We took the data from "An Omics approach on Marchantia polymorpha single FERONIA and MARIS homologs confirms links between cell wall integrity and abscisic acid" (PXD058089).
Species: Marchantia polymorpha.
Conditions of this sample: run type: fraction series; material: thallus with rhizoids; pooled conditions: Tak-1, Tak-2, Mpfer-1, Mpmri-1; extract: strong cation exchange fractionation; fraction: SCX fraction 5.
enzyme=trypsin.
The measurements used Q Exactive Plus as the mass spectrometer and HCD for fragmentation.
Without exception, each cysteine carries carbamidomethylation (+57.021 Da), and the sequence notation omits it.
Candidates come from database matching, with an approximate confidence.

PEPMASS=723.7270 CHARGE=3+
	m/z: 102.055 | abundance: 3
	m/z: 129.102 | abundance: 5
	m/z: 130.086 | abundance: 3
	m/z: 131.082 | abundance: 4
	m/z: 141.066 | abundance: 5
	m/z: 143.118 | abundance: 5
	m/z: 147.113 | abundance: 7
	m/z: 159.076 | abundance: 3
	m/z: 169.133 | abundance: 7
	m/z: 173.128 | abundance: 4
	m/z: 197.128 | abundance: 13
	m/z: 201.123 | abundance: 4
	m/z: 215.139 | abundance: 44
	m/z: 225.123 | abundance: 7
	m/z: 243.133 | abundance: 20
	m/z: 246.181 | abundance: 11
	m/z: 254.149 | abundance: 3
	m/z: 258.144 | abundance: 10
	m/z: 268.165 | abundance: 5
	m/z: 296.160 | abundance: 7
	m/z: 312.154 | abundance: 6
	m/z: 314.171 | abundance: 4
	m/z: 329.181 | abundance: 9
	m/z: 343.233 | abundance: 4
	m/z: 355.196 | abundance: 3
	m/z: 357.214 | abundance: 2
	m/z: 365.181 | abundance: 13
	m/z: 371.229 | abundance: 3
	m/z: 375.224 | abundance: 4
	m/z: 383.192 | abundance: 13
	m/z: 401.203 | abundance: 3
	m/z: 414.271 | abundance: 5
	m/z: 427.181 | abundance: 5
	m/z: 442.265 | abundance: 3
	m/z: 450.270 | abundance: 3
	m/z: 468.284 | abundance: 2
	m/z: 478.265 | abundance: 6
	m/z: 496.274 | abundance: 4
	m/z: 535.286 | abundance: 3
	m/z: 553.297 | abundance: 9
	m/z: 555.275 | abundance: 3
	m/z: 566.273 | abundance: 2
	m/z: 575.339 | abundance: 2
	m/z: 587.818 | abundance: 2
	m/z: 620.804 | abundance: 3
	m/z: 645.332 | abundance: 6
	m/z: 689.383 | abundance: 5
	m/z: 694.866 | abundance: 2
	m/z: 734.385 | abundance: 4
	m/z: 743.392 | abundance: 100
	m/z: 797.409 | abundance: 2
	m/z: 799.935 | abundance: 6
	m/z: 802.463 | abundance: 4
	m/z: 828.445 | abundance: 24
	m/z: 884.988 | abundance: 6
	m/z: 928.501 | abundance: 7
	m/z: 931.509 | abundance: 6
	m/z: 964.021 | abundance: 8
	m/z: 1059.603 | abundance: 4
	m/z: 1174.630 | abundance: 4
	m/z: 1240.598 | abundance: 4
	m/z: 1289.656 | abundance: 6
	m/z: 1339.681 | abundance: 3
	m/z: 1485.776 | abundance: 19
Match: ELASLGIPVDDKEINSIEVK
Assignment confidence: confident, 99%
PTMs: none
Intensity explained: 87%
Bond coverage: 17 of 19
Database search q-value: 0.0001
Organism: Marchantia polymorpha
Neutral mass: 2168.159 Da
Order taken from the database: E1-L2, S16-I17
Peak labels: [(147.11, "y1"), (246.18, "y2"), (375.22, "y3"), (575.34, "y5"), (689.38, "y6"), (802.46, "y7"), (931.51, "y8"), (1059.60, "y9"), (1174.63, "y10"), (587.82, "y10^2+"), (1289.66, "y11"), (645.33, "y11^2+"), (694.87, "y12^2+"), (1485.78, "y13"), (743.39, "y13^2+"), (799.94, "y14^2+"), (828.45, "y15^2+"), (884.99, "y16^2+"), (928.50, "y17^2+"), (964.02, "y18^2+"), (243.13, "b2"), (314.17, "b3"), (401.20, "b4"), (129.10, "y1-H2O"), (130.09, "y1-NH3"), (357.21, "y3-H2O"), (734.39, "y13-H2O^2+"), (225.12, "b2-H2O"), (296.16, "b3-H2O"), (383.19, "b4-H2O"), (496.27, "b5-H2O"), (553.30, "b6-H2O"), (102.06, "a1"), (215.14, "a2"), (131.08, "internal AS-CO"), (141.07, "internal AS-H2O"), (159.08, "internal AS"), (169.13, "internal PV-CO"), (173.13, "internal SL-CO"), (197.13, "internal PV"), (201.12, "internal SL"), (258.14, "internal KE"), (268.17, "internal GIP"), (312.15, "internal PVD"), (329.18, "internal ASLG"), (371.23, "internal KEI"), (427.18, "internal PVDD"), (555.28, "internal PVDDK")]